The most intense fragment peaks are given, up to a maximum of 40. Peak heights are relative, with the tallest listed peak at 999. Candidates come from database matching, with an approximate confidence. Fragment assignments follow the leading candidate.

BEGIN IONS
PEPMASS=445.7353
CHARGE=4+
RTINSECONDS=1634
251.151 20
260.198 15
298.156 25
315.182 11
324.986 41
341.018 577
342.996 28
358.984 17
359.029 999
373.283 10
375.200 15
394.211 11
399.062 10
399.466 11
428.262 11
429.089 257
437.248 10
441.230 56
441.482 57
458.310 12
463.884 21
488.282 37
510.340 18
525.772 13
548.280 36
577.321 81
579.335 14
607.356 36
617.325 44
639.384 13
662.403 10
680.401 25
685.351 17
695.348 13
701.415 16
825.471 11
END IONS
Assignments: 260.198 is y2; 373.283 is y3; 394.211 is b4-NH3; 399.466 is y13++++; 441.230 is precursor-H2O++++; 441.482 is precursor-NH3++++; 510.340 is y4; 525.772 is y8-H2O++; 548.280 is b6-NH3; 639.384 is y5; 685.351 is y11++; 695.348 is b7-NH3; 825.471 is y6
Potential peptides:
1. QGPKPGFENWEHLLK: very likely
PTMs: none; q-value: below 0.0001; Measured neutral mass: 1778.912 Da

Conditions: Taxonomy: Myxococcus xanthus. Sample details: material: cells; treatment: biotin 100 µM and cephalexin 35 µg/ml; time: 4 h; medium: 1% CTT liquid medium; extract: streptavidin enrichment of biotinylated proteins, on-bead tryptic digest. Proteolysis was carried out with trypsin. The fragmentation method was HCD, and the measurements were made on Orbitrap Exploris 480.